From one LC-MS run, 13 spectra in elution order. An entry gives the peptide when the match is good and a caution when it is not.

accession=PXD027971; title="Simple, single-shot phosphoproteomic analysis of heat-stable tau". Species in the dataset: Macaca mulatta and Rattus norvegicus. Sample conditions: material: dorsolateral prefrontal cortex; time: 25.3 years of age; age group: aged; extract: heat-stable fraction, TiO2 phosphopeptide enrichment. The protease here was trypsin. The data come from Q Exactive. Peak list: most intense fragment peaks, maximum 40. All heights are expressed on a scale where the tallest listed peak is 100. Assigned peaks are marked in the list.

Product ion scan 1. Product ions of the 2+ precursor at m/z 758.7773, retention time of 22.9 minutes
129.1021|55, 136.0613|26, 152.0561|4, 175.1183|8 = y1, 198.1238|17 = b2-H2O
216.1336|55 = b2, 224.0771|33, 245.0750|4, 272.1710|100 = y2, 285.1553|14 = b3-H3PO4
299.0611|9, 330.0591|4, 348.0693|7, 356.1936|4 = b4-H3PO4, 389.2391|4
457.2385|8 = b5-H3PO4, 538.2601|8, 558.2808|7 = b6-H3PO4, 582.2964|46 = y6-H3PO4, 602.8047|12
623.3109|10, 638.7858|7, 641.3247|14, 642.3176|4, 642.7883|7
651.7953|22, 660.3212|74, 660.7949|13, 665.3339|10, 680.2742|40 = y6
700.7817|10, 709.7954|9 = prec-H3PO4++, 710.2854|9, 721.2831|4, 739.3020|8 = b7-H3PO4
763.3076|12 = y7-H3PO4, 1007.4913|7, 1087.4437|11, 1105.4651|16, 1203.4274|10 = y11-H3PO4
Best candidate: SKS(ph)ATTT(ph)PSGS(ph)PR (confidence 80%) / SKSAT(ph)TT(ph)PSGS(ph)PR (confidence 10%)
The site of the modification is ambiguous.

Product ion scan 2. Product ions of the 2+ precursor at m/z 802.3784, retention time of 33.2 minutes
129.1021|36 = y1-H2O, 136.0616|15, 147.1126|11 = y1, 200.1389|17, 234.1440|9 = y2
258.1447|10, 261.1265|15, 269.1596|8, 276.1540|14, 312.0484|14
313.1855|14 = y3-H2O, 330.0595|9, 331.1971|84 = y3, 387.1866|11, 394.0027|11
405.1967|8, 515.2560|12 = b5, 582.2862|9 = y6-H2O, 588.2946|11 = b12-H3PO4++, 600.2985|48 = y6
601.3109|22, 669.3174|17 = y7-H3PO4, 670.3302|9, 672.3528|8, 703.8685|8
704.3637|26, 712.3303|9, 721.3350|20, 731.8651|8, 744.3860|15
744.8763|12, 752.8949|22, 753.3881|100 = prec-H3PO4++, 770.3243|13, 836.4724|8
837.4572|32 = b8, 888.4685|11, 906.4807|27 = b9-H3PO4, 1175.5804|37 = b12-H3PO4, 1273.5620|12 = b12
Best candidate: AAN(deam)RTPPKS(ph)PGDPSK (confidence 90%)
Theoretical neutral mass: 1602.7403 Da
From protein: Tubulin polymerization-promoting protein (TPPP, F6YD17)

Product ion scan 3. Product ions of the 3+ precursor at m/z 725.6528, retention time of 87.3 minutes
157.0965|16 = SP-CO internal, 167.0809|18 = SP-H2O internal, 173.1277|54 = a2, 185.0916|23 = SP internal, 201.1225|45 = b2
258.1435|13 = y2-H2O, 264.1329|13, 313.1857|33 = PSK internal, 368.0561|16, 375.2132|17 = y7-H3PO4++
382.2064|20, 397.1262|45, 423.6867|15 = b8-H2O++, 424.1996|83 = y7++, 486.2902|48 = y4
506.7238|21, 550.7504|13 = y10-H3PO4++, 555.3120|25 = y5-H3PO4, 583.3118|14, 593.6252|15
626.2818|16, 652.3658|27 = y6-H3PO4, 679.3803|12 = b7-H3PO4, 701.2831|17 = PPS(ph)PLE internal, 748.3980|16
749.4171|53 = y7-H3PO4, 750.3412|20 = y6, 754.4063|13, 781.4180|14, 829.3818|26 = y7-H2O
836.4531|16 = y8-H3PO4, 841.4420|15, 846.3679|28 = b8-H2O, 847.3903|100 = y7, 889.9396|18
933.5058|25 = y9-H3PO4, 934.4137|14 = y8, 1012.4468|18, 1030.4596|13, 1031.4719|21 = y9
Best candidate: LSPSKS(ph)PSLS(ph)PSPPS(ph)PLEK (confidence 55%) / LSPSKS(ph)PS(ph)LSPSPPS(ph)PLEK (confidence 15%) / LSPS(ph)KSPSLS(ph)PSPPS(ph)PLEK (confidence 10%) / LSPS(ph)KS(ph)PSLSPSPPS(ph)PLEK (confidence 5%)
The site of the modification is ambiguous.

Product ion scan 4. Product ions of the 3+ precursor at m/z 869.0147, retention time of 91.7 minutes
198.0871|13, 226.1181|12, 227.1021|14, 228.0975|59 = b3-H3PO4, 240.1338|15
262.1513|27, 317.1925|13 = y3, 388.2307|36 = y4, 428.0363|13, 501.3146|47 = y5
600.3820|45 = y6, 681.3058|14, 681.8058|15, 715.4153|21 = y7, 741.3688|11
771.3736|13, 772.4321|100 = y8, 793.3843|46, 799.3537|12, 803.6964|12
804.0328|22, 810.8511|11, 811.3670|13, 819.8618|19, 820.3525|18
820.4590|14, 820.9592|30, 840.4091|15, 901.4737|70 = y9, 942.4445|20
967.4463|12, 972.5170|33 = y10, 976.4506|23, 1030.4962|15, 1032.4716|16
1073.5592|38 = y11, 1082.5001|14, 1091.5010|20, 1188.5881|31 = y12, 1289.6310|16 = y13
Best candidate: S(ph)ASTES(ph)GFHNHTDTAEGDVLAAAR picked at isotope +1 (confidence 25%) / SAS(ph)TES(ph)GFHNHTDTAEGDVLAAAR picked at isotope +1 (confidence 20%) / S(ph)AST(ph)ESGFHN(deam)HTDTAEGDVLAAAR (confidence 15%) / S(ph)AST(ph)ESGFHNHTDTAEGDVLAAAR picked at isotope +1 (confidence 10%)

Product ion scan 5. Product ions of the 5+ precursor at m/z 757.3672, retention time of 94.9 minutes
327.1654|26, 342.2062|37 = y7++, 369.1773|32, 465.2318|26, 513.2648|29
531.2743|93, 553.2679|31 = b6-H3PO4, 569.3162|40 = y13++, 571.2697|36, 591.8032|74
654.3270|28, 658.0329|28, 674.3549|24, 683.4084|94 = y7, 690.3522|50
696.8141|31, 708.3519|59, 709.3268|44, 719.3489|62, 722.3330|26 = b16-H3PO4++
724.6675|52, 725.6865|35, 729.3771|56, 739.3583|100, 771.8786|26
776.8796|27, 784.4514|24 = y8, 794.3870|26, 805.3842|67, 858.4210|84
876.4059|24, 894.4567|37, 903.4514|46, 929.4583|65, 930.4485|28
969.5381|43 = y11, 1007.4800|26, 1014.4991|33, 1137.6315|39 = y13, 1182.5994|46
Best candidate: GNKSPS(ph)PPDGSPAATPEIRVNHEPEPAGGATPGATLPK picked at isotope +1 (confidence 25%) / GNKS(ph)PSPPDGSPAATPEIRVNHEPEPAGGATPGATLPK picked at isotope +1 (confidence 15%) / GNKSPS(ph)PPDGSPAATPEIRVN(deam)HEPEPAGGATPGATLPK (confidence 10%) / GNKSPSPPDGS(ph)PAATPEIRVNHEPEPAGGATPGATLPK picked at isotope +1 (confidence 5%)

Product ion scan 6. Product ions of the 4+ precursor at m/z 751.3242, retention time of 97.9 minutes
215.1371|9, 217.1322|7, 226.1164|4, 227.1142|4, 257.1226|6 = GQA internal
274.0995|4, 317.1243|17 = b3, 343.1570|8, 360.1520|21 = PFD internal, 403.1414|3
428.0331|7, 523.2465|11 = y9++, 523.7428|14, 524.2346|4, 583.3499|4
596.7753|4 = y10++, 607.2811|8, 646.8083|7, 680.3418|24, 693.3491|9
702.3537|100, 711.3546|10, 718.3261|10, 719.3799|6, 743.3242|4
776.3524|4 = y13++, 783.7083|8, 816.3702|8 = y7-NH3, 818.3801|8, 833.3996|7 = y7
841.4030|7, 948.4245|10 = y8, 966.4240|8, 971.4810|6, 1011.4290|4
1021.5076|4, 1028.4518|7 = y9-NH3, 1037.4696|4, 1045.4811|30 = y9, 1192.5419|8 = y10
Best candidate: MGQAGS(ph)TISNSHAQPFDFPDDNQNSKK picked at isotope +1 (confidence 15%) / MGQAGSTIS(ph)NSHAQPFDFPDDNQNSKK picked at isotope +1 (confidence 15%) / MGQAGSTISNS(ph)HAQPFDFPDDNQNSKK picked at isotope +1 (confidence 15%) / MGQAGST(ph)ISNSHAQPFDFPDDNQNSKK picked at isotope +1 (confidence 10%)
The site of the modification is ambiguous.

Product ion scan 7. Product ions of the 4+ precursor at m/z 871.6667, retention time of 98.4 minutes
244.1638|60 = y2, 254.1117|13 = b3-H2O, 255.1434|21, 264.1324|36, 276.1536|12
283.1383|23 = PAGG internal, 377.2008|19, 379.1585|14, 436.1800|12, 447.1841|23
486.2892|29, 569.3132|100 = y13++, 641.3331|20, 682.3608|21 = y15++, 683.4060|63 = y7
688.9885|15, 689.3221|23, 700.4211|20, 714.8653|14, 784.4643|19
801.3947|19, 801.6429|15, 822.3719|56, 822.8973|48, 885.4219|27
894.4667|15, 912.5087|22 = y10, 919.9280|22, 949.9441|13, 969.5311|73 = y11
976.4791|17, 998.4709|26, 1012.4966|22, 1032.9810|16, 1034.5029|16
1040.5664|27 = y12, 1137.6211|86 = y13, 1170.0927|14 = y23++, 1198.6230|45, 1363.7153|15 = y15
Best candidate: SPSPPDGSPAAT(ph)PEIRVN(deam)HEPEPAGGATPGATLPK (confidence 25%) / SPS(ph)PPDGSPAATPEIRVNHEPEPAGGATPGATLPK picked at isotope +1 (confidence 25%) / S(ph)PSPPDGSPAATPEIRVNHEPEPAGGATPGATLPK picked at isotope +1 (confidence 20%) / SPSPPDGS(ph)PAATPEIRVNHEPEPAGGATPGATLPK picked at isotope +1 (confidence 10%)

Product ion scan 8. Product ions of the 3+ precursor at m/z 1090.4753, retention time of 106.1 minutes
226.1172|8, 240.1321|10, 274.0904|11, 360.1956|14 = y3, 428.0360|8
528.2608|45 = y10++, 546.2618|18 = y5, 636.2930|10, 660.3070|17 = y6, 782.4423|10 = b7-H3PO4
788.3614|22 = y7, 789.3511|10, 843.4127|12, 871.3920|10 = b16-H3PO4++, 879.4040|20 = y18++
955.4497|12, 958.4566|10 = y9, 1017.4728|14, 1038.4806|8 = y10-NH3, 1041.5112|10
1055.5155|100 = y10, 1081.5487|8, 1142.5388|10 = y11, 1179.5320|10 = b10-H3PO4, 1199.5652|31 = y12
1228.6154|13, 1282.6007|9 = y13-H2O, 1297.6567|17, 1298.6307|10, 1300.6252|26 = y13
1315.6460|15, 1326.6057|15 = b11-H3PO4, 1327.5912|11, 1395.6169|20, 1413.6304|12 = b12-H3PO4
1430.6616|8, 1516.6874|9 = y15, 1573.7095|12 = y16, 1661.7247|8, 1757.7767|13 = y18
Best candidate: T(ph)TLSRLQS(ph)TEFSPSGSETGSPGLQNGEGQR picked at isotope +1 (confidence 25%) / TTLS(ph)RLQS(ph)TEFSPSGSETGSPGLQNGEGQR picked at isotope +1 (confidence 20%) / TT(ph)LSRLQS(ph)TEFSPSGSETGSPGLQNGEGQR picked at isotope +1 (confidence 10%) / T(ph)TLSRLQST(ph)EFSPSGSETGSPGLQNGEGQR picked at isotope +1 (confidence 10%)
The site of the modification is ambiguous.

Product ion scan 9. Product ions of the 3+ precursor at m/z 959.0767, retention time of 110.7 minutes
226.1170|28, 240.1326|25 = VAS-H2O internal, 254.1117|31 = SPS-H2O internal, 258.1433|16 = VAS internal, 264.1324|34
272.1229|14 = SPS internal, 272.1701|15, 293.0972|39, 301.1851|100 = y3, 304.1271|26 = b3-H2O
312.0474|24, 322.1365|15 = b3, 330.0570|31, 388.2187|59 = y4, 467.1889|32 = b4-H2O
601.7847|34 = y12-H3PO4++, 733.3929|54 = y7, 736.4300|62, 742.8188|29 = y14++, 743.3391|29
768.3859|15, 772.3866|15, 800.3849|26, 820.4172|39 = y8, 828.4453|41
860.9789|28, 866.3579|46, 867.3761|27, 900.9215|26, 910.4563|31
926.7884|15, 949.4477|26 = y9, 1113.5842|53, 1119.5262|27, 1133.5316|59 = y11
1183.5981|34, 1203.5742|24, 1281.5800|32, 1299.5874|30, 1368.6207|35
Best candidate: AYSYVASSS(ph)PPLSPSS(ph)PSESPTFSPGK picked at isotope +1 (confidence 35%) / AYSYVASSSPPLS(ph)PSS(ph)PSESPTFSPGK picked at isotope +1 (confidence 25%) / AYSYVAS(ph)SSPPLSPSS(ph)PSESPTFSPGK picked at isotope +1 (confidence 10%) / AYSYVASS(ph)SPPLSPSS(ph)PSESPTFSPGK picked at isotope +1 (confidence 10%)
The site of the modification is ambiguous.

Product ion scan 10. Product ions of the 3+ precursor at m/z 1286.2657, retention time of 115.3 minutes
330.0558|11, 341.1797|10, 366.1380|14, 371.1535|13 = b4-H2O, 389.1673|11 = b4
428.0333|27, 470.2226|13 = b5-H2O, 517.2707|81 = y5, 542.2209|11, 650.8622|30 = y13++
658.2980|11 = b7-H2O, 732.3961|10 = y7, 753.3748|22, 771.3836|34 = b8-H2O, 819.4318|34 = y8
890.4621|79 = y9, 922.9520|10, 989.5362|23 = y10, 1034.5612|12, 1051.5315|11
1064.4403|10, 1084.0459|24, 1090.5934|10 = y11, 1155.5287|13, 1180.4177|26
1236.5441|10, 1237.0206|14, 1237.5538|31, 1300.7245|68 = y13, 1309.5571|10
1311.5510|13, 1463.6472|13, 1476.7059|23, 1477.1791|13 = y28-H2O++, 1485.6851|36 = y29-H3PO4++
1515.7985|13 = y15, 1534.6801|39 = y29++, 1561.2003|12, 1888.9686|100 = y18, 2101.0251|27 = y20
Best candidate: TAESVTSLPS(ph)QNN(deam)GTTSPDPFESQPLTVASSKPSSAR (confidence 60%) / TAESVTSLPS(ph)QN(deam)NGTTSPDPFESQPLTVASSKPSSAR (confidence 15%) / TAESVTSLPSQNNGTTS(ph)PDPFESQPLTVASSKPSSAR picked at isotope +1 (confidence 5%)

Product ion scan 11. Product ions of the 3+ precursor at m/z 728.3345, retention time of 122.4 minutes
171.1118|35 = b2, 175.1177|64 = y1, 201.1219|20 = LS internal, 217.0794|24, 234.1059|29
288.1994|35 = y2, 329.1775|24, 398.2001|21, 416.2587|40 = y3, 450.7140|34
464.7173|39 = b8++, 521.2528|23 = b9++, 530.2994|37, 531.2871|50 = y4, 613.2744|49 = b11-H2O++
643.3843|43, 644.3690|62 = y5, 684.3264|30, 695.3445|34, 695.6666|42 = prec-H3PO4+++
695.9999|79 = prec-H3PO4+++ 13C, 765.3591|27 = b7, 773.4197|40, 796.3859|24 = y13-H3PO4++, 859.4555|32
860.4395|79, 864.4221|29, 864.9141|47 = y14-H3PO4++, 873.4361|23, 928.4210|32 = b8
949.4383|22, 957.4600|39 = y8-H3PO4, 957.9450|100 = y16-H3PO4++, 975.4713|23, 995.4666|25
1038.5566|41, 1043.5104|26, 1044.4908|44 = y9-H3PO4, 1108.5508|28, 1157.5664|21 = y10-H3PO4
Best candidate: GLGEHRDYLSDS(ph)ELN(deam)QLR (confidence 85%)
Theoretical neutral mass: 2181.9692 Da

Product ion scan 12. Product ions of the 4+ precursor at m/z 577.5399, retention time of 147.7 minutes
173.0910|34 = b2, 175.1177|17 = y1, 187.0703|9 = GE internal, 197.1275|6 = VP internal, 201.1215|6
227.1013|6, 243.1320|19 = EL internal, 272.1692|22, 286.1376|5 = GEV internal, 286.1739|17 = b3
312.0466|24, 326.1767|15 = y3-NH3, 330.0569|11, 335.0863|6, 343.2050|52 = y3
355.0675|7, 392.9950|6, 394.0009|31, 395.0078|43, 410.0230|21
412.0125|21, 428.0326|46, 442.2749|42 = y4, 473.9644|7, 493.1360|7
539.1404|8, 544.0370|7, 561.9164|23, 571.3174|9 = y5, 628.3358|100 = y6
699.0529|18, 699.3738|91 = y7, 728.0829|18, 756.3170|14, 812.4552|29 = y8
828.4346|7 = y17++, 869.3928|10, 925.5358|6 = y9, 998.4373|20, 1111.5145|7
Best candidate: TALPTS(ph)GSSAGELELLAGEVPAR picked at isotope +1 (confidence 30%) / TALPTSGS(ph)SAGELELLAGEVPAR picked at isotope +1 (confidence 25%) / TALPTSGSS(ph)AGELELLAGEVPAR picked at isotope +1 (confidence 25%) / TALPT(ph)SGSSAGELELLAGEVPAR picked at isotope +1 (confidence 15%)
The site of the modification is ambiguous.

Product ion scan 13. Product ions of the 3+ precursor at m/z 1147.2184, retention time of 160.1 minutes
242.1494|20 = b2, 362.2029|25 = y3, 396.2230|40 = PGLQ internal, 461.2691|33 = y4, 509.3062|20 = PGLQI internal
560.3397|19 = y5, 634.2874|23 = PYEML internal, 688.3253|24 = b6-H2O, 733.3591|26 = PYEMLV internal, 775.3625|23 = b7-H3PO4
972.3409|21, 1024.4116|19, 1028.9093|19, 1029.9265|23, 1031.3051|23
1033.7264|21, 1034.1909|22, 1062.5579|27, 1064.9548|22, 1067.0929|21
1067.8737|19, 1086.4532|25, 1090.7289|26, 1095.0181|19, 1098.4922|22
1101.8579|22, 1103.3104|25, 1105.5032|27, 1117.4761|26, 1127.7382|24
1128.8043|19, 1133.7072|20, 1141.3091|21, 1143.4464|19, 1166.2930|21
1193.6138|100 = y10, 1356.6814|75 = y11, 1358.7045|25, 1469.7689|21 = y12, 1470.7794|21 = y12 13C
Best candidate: LQSTEFS(ph)PSGSETGSPGLQIYPYEMLVVTNK (confidence 25%) / LQSTEFSPSGSETGS(ph)PGLQIYPYEMLVVTNK (confidence 20%) / LQS(ph)TEFSPSGSETGSPGLQIYPYEMLVVTNK (confidence 20%) / LQST(ph)EFSPSGSETGSPGLQIYPYEMLVVTNK (confidence 10%)
The site of the modification is ambiguous.